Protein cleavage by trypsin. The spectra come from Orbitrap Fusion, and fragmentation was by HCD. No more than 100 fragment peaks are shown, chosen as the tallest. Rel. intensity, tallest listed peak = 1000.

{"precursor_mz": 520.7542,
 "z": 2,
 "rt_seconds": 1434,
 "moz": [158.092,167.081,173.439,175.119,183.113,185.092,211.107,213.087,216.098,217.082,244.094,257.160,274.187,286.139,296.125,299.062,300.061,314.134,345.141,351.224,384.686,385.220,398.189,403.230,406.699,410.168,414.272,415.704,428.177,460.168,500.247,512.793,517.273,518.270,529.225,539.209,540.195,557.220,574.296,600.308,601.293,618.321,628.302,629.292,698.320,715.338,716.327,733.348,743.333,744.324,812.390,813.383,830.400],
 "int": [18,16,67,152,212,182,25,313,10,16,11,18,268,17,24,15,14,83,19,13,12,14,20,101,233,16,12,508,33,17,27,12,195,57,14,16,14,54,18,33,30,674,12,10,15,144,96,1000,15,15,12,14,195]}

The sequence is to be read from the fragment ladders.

Neutral mass 1039.494 Da (precursor m/z 520.7542, 2+).

y fragments, read from the C-terminus, starting with one water and one proton (19.018):
y1 175.119: +156.101 = R
y2 274.187: +99.068 = V
y3 403.230: +129.043 = E
y4 517.273: +114.043 = N
y5 618.321: +101.048 = T
y6 733.348: +115.027 = D
y7 830.400: +97.052 = P
Between the last y ion and the whole peptide (MH+): 210.10 = a gap, not read here

So far the sequence reads <210.10>PDTNEVR, with masses in place of the unread parts.

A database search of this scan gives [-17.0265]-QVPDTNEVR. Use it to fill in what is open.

[-17.0265]-QV weighs 210.100, for the gap of 210.10.
Peptide mass: 1039.493 Da (calculated).

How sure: 99%
What each peak is:
y1-17	158.092
y1	175.119
a2	183.113
internal PD-28	185.092
b2	211.107
internal PD	213.087
internal TN	216.098
internal DT	217.082
internal NE	244.094
y2-17	257.160
y2	274.187
internal PDT-18	296.125
internal PDT	314.134
internal TNE	345.141
y3-18	385.220
y3	403.230
y7-18^2+	406.699
y7^2+	415.704
internal PDTN	428.177
internal DTNE	460.168
y4-17	500.247
y4	517.273
internal PDTNE	557.220
y5-18	600.308
y5-17	601.293
y5	618.321
y6-18	715.338
y6-17	716.327
y6	733.348
y7-18	812.390
y7	830.400